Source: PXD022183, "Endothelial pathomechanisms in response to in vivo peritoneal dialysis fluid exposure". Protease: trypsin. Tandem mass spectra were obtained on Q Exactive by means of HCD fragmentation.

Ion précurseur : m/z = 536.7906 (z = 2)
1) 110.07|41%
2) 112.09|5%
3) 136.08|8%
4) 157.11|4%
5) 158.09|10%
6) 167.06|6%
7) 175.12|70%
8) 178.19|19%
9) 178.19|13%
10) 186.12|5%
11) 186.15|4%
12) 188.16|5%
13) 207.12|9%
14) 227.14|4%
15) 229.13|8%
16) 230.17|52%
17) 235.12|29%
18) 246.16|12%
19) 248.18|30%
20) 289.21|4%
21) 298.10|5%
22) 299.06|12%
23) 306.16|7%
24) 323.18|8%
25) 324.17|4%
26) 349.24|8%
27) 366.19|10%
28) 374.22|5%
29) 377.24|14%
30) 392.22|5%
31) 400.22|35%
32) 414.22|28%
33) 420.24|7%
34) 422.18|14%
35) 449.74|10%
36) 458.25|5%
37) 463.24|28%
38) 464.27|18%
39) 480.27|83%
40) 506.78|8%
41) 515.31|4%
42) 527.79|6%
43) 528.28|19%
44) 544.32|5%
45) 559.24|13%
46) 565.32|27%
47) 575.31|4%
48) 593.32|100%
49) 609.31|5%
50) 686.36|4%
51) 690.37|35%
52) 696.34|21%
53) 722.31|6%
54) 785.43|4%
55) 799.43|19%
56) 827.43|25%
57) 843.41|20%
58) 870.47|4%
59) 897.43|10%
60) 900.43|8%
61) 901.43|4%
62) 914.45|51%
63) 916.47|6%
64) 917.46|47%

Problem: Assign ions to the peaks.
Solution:
175.12: y(1)
246.16: y(2)
480.27: y(4)
609.31: y(5)
696.34: y(6)
377.24: b(1)
464.27: b(2)
593.32: b(3)
690.37: b(4)
827.43: b(5)
414.22: b(5)++
449.74: b(6)++
157.11: y(1)-H2O
158.09: y(1)-NH3
229.13: y(2)-NH3
366.19: y(3)-NH3
463.24: y(4)-NH3
575.31: b(3)-H2O
349.24: a(1)
565.32: a(3)
799.43: a(5)
527.79: parent-H2O++
528.28: parent-NH3++
207.12: internal-PH-CO
235.12: internal-PH
306.16: internal-PHA
110.07: immonium H
112.09: immonium R-NH3
230.17: intact tag

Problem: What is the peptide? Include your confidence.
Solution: [TMT6plex]-FSEPHAR
Posterior probability: 0.99
Close rivals: none close

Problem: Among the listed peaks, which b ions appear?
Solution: b1, b2, b3, b4, b5 and b6.

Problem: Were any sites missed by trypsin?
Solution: No site was missed.

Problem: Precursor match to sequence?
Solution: Expected m/z 536.7905; deviation +0.2 ppm.

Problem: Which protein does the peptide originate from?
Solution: cAMP-dependent protein kinase catalytic subunit alpha (PRKACA, P17612), residues 139 to 145 (not unique: other genes encoding it, 1).